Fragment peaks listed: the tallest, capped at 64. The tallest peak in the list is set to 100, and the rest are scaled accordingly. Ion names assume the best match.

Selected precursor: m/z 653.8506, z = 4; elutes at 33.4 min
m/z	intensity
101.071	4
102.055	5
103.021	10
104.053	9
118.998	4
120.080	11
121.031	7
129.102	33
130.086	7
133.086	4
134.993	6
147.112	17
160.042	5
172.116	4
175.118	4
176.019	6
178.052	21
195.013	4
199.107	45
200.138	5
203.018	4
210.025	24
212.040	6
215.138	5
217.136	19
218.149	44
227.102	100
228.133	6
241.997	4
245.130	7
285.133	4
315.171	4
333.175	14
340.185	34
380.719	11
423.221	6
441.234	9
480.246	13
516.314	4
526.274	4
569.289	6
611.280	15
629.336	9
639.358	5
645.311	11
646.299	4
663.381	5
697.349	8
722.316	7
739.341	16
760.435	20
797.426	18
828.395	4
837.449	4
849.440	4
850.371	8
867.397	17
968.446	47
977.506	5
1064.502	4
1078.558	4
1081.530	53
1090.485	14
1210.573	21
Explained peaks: 147.112 is y1 +K; 629.336 is y6; 315.171 is y6^2; 797.426 is y8 +PA; 245.130 is b2 +ML; 129.102 is y1-H2O; 130.086 is y1-NH3; 217.136 is a2; 102.055 is imm(E); 104.053 is imm(M); 120.080 is imm(F)
Leading candidate: MLEEKEEPGFLTGLKIPAPWAAGK [low, 60%]

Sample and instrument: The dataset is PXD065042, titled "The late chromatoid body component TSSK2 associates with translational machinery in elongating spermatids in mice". Sampled organism(s): Mus musculus. Cleavage enzyme: trypsin. MS2 spectra: HCD, acquired on Q Exactive HF.